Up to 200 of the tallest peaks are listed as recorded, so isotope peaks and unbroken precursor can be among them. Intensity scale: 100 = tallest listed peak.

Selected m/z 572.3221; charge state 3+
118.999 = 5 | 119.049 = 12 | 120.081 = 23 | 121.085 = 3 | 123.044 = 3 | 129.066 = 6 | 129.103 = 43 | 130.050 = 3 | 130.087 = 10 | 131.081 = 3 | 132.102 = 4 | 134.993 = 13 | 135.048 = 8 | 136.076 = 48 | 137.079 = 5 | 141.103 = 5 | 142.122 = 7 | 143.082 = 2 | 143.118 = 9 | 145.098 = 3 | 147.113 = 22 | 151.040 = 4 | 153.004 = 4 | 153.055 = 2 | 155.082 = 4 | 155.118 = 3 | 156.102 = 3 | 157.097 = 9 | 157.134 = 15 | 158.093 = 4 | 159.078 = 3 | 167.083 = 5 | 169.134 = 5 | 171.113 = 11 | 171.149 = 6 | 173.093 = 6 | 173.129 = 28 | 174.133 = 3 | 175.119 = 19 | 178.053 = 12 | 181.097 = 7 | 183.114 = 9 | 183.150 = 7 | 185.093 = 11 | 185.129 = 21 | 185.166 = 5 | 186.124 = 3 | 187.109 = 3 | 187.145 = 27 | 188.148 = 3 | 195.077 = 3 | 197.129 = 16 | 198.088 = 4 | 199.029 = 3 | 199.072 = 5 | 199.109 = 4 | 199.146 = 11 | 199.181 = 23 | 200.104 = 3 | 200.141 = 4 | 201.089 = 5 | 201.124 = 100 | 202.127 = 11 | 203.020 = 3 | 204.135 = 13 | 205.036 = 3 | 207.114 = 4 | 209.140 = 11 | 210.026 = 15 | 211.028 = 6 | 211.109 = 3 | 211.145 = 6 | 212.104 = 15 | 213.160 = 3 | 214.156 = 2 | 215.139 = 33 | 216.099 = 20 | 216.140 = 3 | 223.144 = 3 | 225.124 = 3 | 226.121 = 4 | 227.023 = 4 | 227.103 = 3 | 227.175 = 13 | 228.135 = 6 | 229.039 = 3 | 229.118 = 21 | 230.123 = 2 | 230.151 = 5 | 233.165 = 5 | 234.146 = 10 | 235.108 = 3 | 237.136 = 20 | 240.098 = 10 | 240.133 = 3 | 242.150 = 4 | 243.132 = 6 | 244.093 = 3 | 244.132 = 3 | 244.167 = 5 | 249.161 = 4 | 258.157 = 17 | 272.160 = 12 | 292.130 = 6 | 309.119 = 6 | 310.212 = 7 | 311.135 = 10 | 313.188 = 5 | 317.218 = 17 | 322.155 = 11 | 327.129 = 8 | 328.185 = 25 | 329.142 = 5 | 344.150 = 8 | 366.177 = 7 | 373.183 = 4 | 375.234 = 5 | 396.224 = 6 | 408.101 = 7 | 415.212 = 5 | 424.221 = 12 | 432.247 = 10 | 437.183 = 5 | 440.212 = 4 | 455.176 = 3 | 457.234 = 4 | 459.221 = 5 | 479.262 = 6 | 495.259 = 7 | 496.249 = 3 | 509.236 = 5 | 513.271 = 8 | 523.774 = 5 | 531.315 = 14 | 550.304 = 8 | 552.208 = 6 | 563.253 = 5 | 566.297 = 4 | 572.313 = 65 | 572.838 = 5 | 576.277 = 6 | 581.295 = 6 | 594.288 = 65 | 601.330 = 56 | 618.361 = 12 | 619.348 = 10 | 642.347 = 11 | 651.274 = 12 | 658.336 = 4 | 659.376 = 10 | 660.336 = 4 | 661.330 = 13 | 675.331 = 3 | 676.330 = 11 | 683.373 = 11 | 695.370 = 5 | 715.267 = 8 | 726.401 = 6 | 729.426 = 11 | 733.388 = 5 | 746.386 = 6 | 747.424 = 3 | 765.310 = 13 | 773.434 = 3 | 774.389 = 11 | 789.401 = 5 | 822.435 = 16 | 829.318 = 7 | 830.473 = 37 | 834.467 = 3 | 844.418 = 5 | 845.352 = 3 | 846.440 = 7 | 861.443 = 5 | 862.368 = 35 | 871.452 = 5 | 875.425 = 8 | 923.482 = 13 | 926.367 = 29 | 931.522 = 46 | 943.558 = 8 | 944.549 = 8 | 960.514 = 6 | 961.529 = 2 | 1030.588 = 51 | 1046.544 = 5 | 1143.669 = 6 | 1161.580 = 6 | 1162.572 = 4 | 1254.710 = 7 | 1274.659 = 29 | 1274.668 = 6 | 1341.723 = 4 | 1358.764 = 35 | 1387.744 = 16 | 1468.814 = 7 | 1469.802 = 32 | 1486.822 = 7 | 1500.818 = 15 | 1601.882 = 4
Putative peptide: ITLIIDDPSKGQSLSK (99%)
Calculated mass: 1713.9513 Da
Mass error: -4.0 ppm
Matched intensity: 18%
Bonds covered: 11 of 15
Measured neutral mass: 1713.944 Da
Order not fixed by the main ion series: S9-K10, G11-L14
Peak annotations:
mz,ion
147.113,y1
234.146,y2
619.348,y6
834.467,y8
931.522,y9
1046.544,y10
523.774,y10(2+)
1161.580,y11
581.295,y11(2+)
1274.659,y12
1387.744,y13
1500.818,y14
1601.882,y15
215.139,b2
129.103,y1-18
130.087,y1-17
601.330,y6-18
729.426,y7-18
197.129,b2-18
310.212,b3-18
187.145,a2
188.148,a2 isotope

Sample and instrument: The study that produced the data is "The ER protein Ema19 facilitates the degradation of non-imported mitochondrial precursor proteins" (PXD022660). Organisms in this study: Chlamydomonas reinhardtii and Saccharomyces cerevisiae. The protease here was trypsin. The measurements were made on Q Exactive HF. Multiply charged fragments may be listed at their singly charged m/z, since the data were charge-deconvoluted.